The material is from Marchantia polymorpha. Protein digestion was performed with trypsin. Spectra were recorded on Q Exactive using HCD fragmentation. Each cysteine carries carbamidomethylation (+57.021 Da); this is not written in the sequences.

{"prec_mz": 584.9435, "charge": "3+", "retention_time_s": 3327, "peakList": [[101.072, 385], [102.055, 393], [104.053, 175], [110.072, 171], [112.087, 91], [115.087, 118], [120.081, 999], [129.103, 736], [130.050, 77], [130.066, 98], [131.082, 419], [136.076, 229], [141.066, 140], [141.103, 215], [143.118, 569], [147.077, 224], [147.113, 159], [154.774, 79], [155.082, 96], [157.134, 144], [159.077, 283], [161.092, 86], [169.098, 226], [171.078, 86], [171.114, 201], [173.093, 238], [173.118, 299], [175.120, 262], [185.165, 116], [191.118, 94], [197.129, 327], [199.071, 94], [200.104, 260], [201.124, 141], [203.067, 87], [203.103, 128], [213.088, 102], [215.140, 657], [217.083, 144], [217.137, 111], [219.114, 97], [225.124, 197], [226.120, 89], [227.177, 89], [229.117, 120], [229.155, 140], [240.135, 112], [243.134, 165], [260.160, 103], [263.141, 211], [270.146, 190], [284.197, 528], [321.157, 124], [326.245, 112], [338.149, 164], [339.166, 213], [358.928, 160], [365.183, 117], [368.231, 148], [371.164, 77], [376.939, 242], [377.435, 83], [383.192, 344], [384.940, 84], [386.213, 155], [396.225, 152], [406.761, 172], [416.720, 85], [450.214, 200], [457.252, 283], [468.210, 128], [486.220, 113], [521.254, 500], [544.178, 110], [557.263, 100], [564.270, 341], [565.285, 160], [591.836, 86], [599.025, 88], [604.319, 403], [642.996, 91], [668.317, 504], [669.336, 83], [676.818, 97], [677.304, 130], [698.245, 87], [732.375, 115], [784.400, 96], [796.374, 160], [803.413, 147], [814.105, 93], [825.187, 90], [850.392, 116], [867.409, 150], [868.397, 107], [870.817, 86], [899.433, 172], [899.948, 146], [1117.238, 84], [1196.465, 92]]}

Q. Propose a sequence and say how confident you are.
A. {"ELGTPATSEAQFAQM[+15.9949]R": "99%"}

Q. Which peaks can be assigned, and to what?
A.
101.07,immonium Q
102.06,a1
104.05,immonium M
112.09,immonium R-NH3
120.08,immonium F
175.12,y1
215.14,a2
225.12,b2-H2O
243.13,b2
270.15,int TPA
383.19,b4-H2O
386.21,y3-CH4SO
450.21,y3
457.25,y4-CH4SO
486.22,int PATSE
521.25,y4
604.32,y5-CH4SO
668.32,y5
676.82,y12 2+
796.37,y6
803.41,y7-CH4SO
850.39,y7-NH3
867.41,y7
868.40,b9-H2O

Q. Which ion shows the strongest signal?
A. m/z 120.081 is immonium F: the immonium ion of phenylalanine.